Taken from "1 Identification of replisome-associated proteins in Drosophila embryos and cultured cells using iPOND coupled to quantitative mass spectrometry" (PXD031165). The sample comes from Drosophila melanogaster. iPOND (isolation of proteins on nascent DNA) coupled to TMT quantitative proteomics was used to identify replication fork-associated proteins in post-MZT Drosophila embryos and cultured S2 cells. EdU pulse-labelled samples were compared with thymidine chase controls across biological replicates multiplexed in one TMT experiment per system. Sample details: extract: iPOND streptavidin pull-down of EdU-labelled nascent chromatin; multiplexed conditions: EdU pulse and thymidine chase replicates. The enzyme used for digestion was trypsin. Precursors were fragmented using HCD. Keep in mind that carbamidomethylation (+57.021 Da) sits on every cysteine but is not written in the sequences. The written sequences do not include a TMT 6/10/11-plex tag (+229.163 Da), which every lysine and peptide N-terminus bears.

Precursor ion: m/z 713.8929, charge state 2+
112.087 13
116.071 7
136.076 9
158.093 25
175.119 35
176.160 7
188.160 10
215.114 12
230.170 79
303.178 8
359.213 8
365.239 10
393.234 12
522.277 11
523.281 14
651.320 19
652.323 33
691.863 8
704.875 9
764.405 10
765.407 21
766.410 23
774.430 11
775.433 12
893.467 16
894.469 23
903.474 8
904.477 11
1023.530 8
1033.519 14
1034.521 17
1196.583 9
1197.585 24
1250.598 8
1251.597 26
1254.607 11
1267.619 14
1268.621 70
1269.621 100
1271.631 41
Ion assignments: 359.213 b1; 1033.519 b7-H2O; 136.076 Imm-Y; 230.170 whole tag; 1034.521 b7-H2O isotope
Peptide call: EVTYEEAK
Probability correct: 0.45
Other possibilities: YRGGGGGRFGGR at M+1, probability 0.10